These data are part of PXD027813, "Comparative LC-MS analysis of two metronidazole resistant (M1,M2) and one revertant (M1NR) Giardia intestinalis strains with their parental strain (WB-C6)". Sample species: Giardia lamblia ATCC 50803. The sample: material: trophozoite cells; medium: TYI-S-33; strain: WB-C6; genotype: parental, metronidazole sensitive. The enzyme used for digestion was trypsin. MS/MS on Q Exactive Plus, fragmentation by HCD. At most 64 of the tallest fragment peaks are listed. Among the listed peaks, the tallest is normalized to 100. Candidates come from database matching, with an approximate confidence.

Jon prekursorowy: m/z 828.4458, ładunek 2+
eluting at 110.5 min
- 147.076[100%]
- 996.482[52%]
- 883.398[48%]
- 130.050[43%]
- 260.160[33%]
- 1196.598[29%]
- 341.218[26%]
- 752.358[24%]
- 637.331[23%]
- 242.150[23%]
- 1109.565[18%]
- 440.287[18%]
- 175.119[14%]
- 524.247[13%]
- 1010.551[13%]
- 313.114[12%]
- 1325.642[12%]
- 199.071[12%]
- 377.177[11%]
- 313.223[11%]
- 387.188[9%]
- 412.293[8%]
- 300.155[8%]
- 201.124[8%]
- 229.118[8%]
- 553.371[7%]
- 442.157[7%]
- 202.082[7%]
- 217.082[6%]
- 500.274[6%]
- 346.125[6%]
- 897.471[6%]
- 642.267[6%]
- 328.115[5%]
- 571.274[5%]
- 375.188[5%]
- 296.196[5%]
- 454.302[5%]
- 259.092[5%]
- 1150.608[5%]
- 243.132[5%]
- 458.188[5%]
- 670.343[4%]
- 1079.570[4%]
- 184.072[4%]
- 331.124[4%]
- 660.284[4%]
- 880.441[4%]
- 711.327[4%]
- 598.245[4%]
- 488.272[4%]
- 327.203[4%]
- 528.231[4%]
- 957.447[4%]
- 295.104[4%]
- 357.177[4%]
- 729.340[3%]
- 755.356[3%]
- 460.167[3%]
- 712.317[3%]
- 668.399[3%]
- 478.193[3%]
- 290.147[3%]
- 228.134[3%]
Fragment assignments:
mz,ion
147.076,y1+ +Q
260.160,y2+ +L
375.188,y3+ +D
488.272,y4+ +L
242.150,b3+ +AGI
341.218,b4+ +V
440.287,b5+ +V
553.371,b6+ +L
668.399,b7+ +D
897.471,b9+ +DN
1010.551,b10+ +L
130.050,y1-NH3+
243.132,y2-NH3+
357.177,y3-H2O+
880.441,b9-NH3+
1079.570,b11-H2O+
1150.608,b12-H2O+
313.223,a4+
412.293,a5+
201.124,internal-LS
228.134,internal-NL
229.118,internal-LD
300.155,internal-ALD
387.188,internal-SALD
458.188,internal-LDDN
Sequences that fit:
#1 AGIVVLDDNLSALDLQ (99%)
Mods: none
Matched intensity: 48%
Cleavages seen: 11 of 15
Probably mixed in: GGSEESLLMDLFSDR/2 at m/z 828.38, with y1+ 175.119, b3+ 202.082, y2+ 290.147, b4+ 331.124, y3+ 377.177, b5+ 460.167, y4+ 524.247, y5+ 637.331, b7+ 660.284, y6+ 752.358, y7+ 883.398, y8+ 996.482, y9+ 1109.565, y10+ 1196.598, y11+ 1325.642